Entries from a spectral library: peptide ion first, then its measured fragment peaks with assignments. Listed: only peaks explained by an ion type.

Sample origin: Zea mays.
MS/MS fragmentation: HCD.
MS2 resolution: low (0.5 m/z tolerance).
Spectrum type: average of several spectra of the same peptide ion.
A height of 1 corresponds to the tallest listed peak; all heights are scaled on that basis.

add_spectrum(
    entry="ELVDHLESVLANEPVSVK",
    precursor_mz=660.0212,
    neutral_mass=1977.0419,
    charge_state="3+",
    msms=[(246.29,0.080,"y2"),(333.34,0.367,"y3"),(432.36,0.076,"y4"),(576.39,0.224,"b5-H2O"),(640.50,0.183,"y6-H2O"),(689.50,0.181,"b6-H2O"),(772.55,0.873,"y7"),(773.55,0.273,"y7 M+1"),(826.55,0.220,"y8-NH3"),(827.53,0.083,"y8-NH3 M+1"),(836.52,0.257,"b7"),(843.58,1.000,"y8"),(844.57,0.373,"y8 M+1"),(905.54,0.658,"b8-H2O"),(906.50,0.279,"b8-H2O M+1"),(923.53,0.474,"b8"),(924.55,0.199,"b8 M+1"),(939.61,0.098,"y9-NH3"),(956.66,0.402,"y9"),(1004.59,0.741,"b9-H2O"),(1005.58,0.332,"b9-H2O M+1"),(1022.59,0.417,"b9"),(1023.60,0.193,"b9 M+1"),(1135.68,0.154,"b10"),(1136.67,0.065,"b10 M+1")]
)
Match confidence: 0.99